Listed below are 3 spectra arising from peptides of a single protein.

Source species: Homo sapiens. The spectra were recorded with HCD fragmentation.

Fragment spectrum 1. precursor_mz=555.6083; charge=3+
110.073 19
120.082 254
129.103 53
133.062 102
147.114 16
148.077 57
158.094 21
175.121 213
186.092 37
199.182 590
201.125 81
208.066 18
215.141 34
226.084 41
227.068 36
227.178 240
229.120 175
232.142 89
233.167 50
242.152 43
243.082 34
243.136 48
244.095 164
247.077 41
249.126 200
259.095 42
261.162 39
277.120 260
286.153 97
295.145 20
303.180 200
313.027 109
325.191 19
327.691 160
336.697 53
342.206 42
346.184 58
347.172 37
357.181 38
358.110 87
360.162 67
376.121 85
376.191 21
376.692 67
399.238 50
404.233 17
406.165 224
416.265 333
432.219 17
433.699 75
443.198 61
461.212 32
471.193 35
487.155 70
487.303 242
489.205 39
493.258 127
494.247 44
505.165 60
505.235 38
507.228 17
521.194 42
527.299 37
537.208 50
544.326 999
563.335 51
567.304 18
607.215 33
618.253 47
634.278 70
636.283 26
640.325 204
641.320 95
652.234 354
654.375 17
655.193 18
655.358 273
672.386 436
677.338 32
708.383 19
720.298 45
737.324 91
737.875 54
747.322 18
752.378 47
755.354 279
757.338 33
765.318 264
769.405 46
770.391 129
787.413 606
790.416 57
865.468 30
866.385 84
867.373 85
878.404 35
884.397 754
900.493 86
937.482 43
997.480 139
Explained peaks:
* 175.121 = y1
* 303.180 = y2
* 416.265 = y3
* 487.303 = y4
* 544.326 = y5
* 672.386 = y6
* 336.697 = y6(2+)
* 787.413 = y7
* 900.493 = y8
* 277.120 = b2
* 406.165 = b3
* 537.208 = b4
* 652.234 = b5
* 765.318 = b6
* 878.404 = b7
* 158.094 = y1-NH3
* 286.153 = y2-NH3
* 399.238 = y3-NH3
* 527.299 = y5-NH3
* 655.358 = y6-NH3
* 769.405 = y7-H2O
* 770.391 = y7-NH3
* 249.126 = a2
* 737.324 = a6
* 199.182 = IL-CO internal
* 201.125 = DI-CO internal
* 227.178 = IL internal
* 229.120 = DI internal
* 242.152 = LQ internal
* 244.095 = DQ internal
* 247.077 = MD internal
* 259.095 = EE internal
* 342.206 = DIL internal
* 357.181 = LDQ internal
* 358.110 = EMD-H2O internal
* 360.162 = MDI internal
* 376.121 = EMD internal
* 489.205 = EMDI internal
* 505.165 = EEMD internal
* 120.082 = F immonium
Top candidate: FEEMDILDQGALQR
Probability correct: 0.99

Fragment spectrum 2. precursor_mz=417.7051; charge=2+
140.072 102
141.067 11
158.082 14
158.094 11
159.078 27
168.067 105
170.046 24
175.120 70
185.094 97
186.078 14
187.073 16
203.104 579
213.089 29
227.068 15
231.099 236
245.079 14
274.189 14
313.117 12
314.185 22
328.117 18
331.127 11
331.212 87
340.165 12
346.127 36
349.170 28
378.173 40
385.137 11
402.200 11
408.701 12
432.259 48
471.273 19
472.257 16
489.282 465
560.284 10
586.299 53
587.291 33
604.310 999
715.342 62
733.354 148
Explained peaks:
* 175.120 = y1
* 274.189 = y2
* 331.212 = y3
* 432.259 = y4
* 489.282 = y5
* 604.310 = y6
* 733.354 = y7
* 231.099 = b2
* 346.127 = b3
* 158.094 = y1-NH3
* 314.185 = y3-NH3
* 471.273 = y5-H2O
* 472.257 = y5-NH3
* 586.299 = y6-H2O
* 715.342 = y7-H2O
* 213.089 = b2-H2O
* 328.117 = b3-H2O
* 385.137 = b4-H2O
* 203.104 = a2
* 408.701 = precursor-H2O(2+)
* 141.067 = GT-H2O internal
* 159.078 = GT internal
* 227.068 = ED-H2O internal
* 245.079 = ED internal
* 331.127 = DGTG internal
Top candidate: TEDGTGVR
Probability correct: 0.99

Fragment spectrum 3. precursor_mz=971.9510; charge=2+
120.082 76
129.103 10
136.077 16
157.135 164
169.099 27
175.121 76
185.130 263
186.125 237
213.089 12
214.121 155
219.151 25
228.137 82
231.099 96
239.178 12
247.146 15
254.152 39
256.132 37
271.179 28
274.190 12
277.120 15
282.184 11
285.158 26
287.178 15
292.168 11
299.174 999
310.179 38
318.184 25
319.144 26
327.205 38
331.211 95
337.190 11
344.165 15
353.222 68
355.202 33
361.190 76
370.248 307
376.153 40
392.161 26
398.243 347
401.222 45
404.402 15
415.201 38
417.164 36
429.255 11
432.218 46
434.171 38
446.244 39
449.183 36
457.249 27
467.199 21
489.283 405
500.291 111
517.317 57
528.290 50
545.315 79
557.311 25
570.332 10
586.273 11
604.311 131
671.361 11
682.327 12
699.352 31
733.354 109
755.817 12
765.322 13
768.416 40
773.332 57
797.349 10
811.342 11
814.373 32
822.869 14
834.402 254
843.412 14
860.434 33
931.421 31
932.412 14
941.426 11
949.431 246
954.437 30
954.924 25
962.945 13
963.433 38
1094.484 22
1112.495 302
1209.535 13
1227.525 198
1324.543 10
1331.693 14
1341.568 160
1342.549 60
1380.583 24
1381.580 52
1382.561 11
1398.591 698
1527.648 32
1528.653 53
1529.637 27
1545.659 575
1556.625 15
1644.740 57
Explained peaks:
* 175.121 = y1
* 274.190 = y2
* 331.211 = y3
* 489.283 = y5
* 604.311 = y6
* 733.354 = y7
* 834.402 = y8
* 949.431 = y9
* 1112.495 = y10
* 1227.525 = y11
* 1341.568 = y12
* 1398.591 = y13
* 1545.659 = y14
* 773.332 = y14(2+)
* 1644.740 = y15
* 822.869 = y15(2+)
* 185.130 = b2
* 299.174 = b3
* 398.243 = b4
* 545.315 = b5
* 931.421 = y9-H2O
* 932.412 = y9-NH3
* 1094.484 = y10-H2O
* 1324.543 = y12-NH3
* 1380.583 = y13-H2O
* 1527.648 = y14-H2O
* 528.290 = b5-NH3
* 699.352 = b7-NH3
* 814.373 = b8-NH3
* 157.135 = a2
* 271.179 = a3
* 370.248 = a4
* 517.317 = a5
* 962.945 = precursor-H2O(2+)
* 963.433 = precursor-NH3(2+)
* 186.125 = NV-CO internal
* 213.089 = TE-H2O internal
* 214.121 = NV internal
* 219.151 = VF-CO internal
* 228.137 = LN internal
* 231.099 = TE internal
* 247.146 = VF internal
* 319.144 = FGN internal
* 327.205 = LNV internal
* 361.190 = NVF internal
* 434.171 = FGND internal
* 120.082 = F immonium
* 136.077 = Y immonium
* 1528.653 = y14-H2O isotope
Top candidate: ALNVFGNDYDTEDGTGVR
Probability correct: 0.99

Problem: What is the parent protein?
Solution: UDP-glucose 4-epimerase (GALE, Q14376).

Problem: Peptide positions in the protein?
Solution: FEEMDILDQGALQR (62-75), ALNVFGNDYDTEDGTGVR (222-239), TEDGTGVR (232-239).

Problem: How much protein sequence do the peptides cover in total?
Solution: They cover 32 of 348 residues (9%).